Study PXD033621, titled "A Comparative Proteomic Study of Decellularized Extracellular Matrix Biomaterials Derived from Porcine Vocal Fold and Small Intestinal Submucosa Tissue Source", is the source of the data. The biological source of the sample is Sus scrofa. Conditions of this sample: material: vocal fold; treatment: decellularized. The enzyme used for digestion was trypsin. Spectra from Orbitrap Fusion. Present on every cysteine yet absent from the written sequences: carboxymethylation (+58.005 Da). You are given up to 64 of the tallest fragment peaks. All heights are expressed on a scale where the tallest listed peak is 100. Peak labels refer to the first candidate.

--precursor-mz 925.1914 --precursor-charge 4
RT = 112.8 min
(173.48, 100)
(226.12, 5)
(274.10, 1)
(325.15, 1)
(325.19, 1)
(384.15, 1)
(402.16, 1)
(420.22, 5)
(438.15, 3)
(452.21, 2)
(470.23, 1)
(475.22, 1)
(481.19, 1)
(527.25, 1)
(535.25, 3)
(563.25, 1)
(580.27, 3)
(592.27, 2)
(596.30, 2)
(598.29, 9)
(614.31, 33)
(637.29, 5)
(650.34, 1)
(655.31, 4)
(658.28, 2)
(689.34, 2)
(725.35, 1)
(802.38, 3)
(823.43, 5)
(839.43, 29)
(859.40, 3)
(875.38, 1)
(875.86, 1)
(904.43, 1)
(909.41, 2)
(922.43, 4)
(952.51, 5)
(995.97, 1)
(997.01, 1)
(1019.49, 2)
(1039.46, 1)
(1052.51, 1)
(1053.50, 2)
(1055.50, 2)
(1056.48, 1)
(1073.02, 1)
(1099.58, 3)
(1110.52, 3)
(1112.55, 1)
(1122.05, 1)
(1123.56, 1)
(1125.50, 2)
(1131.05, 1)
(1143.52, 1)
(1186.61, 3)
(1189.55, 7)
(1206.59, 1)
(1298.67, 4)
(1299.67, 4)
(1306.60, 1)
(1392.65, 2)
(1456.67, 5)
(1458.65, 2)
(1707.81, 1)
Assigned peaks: {"614.31": "y5+", "839.43": "y7+", "420.22": "y7++", "952.51": "y8+", "1099.58": "y9+", "1186.61": "y10+", "995.97": "y18++", "1073.02": "y20++", "1206.59": "y23++", "274.10": "b3+", "402.16": "b5+", "598.29": "b7+", "655.31": "b8+", "922.43": "b11+", "1019.49": "b12+", "1189.55": "b14+", "1456.67": "b17+", "1707.81": "b20+", "596.30": "y5-H2O+", "725.35": "y6-NH3+", "1112.55": "y21-H2O++", "384.15": "b5-H2O+", "580.27": "b7-H2O+", "637.29": "b8-H2O+", "904.43": "b11-H2O+", "226.12": "int(PQ)", "325.15": "int(GPP[+15.9949]G)", "325.19": "int(AGPV)", "535.25": "int(PP[+15.9949]GPP[+15.9949]G)"}
Candidate peptides:
1) TGDAGPVGPP[+15.9949]GPP[+15.9949]GPP[+15.9949]GPPGPPSGGFDFSFLPQPP[+15.9949]QEK, very low, 20%
2) TGDAGPVGPP[+15.9949]GPP[+15.9949]GPP[+15.9949]GPPGPPSGGFDFSFLPQP[+15.9949]PQEK, very low, 20%
Neutral mass: 3696.736 Da